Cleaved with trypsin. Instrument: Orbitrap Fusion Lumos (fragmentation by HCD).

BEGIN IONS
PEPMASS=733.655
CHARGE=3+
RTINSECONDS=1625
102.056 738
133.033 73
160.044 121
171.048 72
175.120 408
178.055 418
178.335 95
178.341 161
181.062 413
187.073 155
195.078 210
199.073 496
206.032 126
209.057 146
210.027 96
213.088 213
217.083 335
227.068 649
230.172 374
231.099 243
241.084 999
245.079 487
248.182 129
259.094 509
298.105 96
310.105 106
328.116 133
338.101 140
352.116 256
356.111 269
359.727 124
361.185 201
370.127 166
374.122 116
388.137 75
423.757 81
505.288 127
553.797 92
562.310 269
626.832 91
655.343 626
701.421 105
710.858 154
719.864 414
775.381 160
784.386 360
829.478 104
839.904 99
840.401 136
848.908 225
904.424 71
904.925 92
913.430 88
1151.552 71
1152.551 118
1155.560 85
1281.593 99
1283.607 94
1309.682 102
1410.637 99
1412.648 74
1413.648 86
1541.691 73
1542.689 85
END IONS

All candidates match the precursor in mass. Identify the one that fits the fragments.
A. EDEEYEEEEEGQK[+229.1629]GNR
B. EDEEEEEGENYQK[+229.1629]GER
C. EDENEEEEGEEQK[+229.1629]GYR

(B)

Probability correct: 0.99
Explained peaks:
- a_1, 102.056
- y_1, 175.120
- internal-EG, 187.073
- a_2, 217.083
- b_2-H2O, 227.068
- intact tag, 230.172
- internal-EE-CO, 231.099
- internal-EE-H2O, 241.084
- b_2, 245.079
- internal-EE, 259.094
- b_3-H2O, 356.111
- y_4^2+, 359.727
- y_3, 361.185
- internal-EEE-H2O, 370.127
- b_3, 374.122
- internal-EEE, 388.137
- y_5^2+, 423.757
- y_6^2+, 505.288
- y_7-NH3^2+, 553.797
- y_7^2+, 562.310
- y_8^2+, 626.832
- y_9^2+, 655.343
- y_4-NH3, 701.421
- y_10-H2O^2+, 710.858
- y_10^2+, 719.864
- y_11-H2O^2+, 775.381
- y_11^2+, 784.386
- y_5-NH3, 829.478
- y_12-H2O^2+, 839.904
- y_12-NH3^2+, 840.401
- y_12^2+, 848.908
- y_13-H2O^2+, 904.424
- y_13-NH3^2+, 904.925
- y_13^2+, 913.430
- y_9, 1309.682